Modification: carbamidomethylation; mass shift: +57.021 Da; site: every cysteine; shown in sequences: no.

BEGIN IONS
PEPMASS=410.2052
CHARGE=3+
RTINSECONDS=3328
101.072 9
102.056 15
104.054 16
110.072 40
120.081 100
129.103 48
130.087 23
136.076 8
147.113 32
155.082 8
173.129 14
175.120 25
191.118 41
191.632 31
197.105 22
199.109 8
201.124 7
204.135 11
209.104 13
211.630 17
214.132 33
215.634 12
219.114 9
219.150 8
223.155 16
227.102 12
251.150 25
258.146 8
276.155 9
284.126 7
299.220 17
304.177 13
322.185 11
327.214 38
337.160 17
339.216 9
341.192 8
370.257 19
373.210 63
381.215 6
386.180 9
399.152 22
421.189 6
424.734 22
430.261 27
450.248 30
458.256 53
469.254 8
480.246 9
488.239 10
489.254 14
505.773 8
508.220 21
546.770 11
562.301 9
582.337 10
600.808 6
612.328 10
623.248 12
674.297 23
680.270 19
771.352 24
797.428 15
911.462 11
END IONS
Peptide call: GRLMPGQ(+0.98)DPEK
Assignment confidence: confident
Formula: C51H85N15O18S | Precursor mass error: +1.6 ppm | Intensity explained: 42% | Cleavages seen: 9 of 10 | Neutral mass: 1227.594 Da
Interpreted peaks: 373.210 [y3], 458.256 [b4], 129.103 [y1-H2O], 327.214 [b3], 214.132 [b2], 147.113 [y1], 430.261 [a4], 771.352 [y7], 130.087 [y1-NH3], 674.297 [y6], 197.105 [b2-NH3], 399.152 [int(PGQ(+0.98)D)], 299.220 [a3], 104.054 [M immonium], 102.056 [E immonium], 612.328 [b6], 488.239 [y4], 386.180 [y7^2], 276.155 [y2], 258.146 [y2-H2O], 284.126 [int(PGQ(+0.98))]

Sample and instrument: Organism(s): Homo sapiens. The sample: material: cells; extract: HLA class I bound peptides (immunoprecipitation); fraction: SCX fraction 2. Fragmentation type: HCD.